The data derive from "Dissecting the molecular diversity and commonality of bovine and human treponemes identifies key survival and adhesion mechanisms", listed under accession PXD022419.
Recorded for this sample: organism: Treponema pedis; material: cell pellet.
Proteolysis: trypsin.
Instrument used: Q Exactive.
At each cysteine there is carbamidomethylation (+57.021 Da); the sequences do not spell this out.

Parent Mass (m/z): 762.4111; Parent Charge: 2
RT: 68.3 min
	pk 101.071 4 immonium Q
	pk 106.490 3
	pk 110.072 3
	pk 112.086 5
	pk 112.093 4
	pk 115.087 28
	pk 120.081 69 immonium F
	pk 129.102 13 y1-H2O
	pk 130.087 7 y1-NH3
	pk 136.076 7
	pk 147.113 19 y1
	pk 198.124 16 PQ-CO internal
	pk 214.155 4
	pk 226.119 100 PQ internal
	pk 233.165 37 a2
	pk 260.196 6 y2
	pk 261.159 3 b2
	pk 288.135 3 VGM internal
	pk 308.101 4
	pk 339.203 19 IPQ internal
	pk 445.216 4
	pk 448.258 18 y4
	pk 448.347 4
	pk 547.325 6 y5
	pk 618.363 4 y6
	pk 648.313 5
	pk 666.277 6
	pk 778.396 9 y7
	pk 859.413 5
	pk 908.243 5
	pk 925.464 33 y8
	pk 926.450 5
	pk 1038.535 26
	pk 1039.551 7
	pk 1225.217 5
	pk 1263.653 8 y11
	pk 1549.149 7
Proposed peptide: FIPQIFCAVGMIK
Confidence: firm, 99%
Elemental formula: C72H114N16O16S2 | Bonds covered: 8 of 12 | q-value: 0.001 | Protein match: proton-translocating NAD(P)(+) transhydrogenase (TPE_1738, S5ZNP3) | Measured neutral mass: 1522.808 Da | Residues whose order the peaks leave open: F1-I2, P3-I5, G10-M11